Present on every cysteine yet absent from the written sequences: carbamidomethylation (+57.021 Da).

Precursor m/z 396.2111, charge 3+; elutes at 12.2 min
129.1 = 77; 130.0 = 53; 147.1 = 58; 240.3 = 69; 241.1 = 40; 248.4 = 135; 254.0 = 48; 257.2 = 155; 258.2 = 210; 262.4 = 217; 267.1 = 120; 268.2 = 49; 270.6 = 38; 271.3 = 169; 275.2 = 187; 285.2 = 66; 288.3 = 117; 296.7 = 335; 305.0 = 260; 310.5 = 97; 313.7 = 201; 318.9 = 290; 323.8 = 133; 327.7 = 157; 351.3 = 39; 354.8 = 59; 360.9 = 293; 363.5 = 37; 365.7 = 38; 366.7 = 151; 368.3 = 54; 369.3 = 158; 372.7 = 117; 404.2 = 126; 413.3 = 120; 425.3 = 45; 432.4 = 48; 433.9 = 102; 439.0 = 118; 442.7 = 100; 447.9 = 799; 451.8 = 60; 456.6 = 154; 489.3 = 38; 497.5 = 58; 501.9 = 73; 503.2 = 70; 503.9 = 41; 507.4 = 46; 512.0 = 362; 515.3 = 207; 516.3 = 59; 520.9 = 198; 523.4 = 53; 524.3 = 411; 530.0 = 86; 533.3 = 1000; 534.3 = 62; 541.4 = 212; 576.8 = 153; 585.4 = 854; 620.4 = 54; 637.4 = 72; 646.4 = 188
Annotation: 147.1 is y1, 275.2 is y2, 404.2 is y3, 533.3 is y4, 646.4 is y5, 323.8 is y5^2+, 451.8 is y7^2+, 530.0 is y8^2+, 285.2 is b2, 413.3 is b3, 541.4 is b4, 271.3 is b4^2+, 327.7 is b5^2+, 456.6 is b7^2+, 318.9 is b5-H2O^2+, 447.9 is b7-H2O^2+, 512.0 is b8-H2O^2+, 257.2 is a2 or y2-H2O, 258.2 is y2-NH3 or y4-H2O^2+, 267.1 is y4^2+ or b2-H2O, 520.9 is b8^2+ or y8-H2O^2+, 534.3 is y4 iso1
Rank 1: QRQQLEEQK
Estimated confidence: 99%
Modified residues: none | Calculated mass: 1185.6102 Da | Error: +1.1 ppm | Intensity explained: 48% | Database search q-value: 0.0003 | Neutral mass: 1185.611 Da | Residues whose order the peaks leave open: none

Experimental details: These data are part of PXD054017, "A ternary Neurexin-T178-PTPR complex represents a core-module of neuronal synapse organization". The study's record names Mus musculus and Rattus norvegicus. Experimental condition: material: brain membrane fraction; treatment: affinity purification with anti-CAC1E; method: Orbitrap Elite, CID top10. Peptides were produced with trypsin as the protease. Fragmented by CID. Fragment masses are of low resolution, good to about 0.5 m/z.